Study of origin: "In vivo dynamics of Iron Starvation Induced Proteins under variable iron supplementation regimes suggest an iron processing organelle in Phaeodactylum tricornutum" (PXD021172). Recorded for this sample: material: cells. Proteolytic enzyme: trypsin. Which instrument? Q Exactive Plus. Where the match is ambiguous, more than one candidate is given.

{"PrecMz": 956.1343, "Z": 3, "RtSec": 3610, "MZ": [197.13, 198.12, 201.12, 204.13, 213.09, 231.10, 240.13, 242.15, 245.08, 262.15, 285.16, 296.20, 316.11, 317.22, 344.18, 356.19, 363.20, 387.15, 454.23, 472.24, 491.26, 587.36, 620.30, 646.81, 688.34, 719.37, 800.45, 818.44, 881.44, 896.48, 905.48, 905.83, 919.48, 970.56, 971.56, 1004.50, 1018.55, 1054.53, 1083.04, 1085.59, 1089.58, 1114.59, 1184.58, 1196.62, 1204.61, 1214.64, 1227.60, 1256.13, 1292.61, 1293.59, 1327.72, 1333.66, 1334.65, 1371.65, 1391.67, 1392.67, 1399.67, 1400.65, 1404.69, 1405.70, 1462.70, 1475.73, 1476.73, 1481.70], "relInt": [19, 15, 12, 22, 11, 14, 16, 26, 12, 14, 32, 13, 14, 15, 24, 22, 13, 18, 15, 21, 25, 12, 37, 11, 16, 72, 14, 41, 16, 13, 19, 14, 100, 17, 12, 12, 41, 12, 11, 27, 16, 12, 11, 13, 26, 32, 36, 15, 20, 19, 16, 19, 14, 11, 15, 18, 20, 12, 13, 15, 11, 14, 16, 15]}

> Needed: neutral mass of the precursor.
Mass (neutral) 2865.381 Da, computed as (m/z − 1.00728) × 3.

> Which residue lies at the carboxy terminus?
The residue is arginine (R).

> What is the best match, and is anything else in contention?
1. KYPVVSTGDDTEVAAEDAVTVVEQTSR: confident, 99%

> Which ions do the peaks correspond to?
242.15 [int. VAA], 262.15 [y2], 296.20 [int. PVV], 316.11 [int. AED], 363.20 [y3], 387.15 [int. AAED], 491.26 [y4], 587.36 [b5], 620.30 [y5], 646.81 [b12 2+], 719.37 [y6], 818.44 [y7], 919.48 [y8], 1018.55 [y9], 1089.58 [y10], 1204.61 [y11], 1292.61 [b12], 1333.66 [y12], 1391.67 [b13], 1392.67 [b13 isotope], 1404.69 [y13], 1405.70 [y13 isotope], 1462.70 [b14], 1475.73 [y14], 1476.73 [y14 isotope]

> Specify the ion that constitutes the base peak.
That peak, m/z 919.48, is y8: the last 8 residues (TVVEQTSR), charge 1+.